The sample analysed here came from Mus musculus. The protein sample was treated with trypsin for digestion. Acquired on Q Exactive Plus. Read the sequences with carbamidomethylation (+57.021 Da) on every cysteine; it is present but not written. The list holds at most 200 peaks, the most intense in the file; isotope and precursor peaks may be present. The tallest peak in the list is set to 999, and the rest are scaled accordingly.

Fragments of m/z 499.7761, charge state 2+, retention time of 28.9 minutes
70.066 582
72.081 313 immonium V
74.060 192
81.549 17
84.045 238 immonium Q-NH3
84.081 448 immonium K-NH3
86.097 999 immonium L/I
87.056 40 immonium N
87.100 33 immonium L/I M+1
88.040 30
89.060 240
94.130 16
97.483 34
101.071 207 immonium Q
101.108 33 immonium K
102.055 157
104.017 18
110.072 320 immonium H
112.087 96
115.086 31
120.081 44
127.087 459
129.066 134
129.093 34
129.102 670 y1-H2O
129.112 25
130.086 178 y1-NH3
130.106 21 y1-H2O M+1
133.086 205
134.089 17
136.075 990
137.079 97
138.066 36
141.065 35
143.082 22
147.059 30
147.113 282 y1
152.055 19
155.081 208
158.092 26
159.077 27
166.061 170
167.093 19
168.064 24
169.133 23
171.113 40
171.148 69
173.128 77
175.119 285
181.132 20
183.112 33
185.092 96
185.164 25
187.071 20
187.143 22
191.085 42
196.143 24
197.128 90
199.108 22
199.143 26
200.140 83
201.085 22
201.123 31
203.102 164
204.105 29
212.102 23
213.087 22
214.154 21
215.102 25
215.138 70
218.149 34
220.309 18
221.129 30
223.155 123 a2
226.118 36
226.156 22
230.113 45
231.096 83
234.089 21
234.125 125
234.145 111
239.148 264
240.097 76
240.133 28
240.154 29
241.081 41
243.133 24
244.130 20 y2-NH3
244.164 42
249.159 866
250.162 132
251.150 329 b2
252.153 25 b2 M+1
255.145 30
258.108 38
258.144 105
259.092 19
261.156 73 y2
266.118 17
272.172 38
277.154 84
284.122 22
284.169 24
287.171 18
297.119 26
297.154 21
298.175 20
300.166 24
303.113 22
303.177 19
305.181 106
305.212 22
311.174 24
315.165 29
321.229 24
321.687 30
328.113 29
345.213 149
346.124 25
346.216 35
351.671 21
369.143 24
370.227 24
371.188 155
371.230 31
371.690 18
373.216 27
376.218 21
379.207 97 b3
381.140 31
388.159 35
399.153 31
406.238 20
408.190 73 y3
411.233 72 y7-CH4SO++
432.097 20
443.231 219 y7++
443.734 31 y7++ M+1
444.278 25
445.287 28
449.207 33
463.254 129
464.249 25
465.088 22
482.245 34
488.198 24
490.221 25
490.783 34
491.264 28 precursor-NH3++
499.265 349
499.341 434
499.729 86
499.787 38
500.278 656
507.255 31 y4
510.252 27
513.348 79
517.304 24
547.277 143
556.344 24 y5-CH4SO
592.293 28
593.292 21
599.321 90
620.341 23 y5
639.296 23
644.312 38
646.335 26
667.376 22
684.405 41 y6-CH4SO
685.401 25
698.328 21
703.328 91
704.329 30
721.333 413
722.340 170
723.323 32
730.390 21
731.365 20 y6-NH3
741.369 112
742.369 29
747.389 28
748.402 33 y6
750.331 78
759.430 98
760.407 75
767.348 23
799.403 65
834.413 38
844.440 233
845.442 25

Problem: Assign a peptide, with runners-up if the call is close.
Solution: LHQLVM[Oxidation]NK, probability 0.99
Further peaks fit a co-eluting peptide: YIEESAASK [z=2] - y2 234.145, b2 277.154, y3 305.181, y4 376.218, y6 592.293, y7 721.333, y8 834.413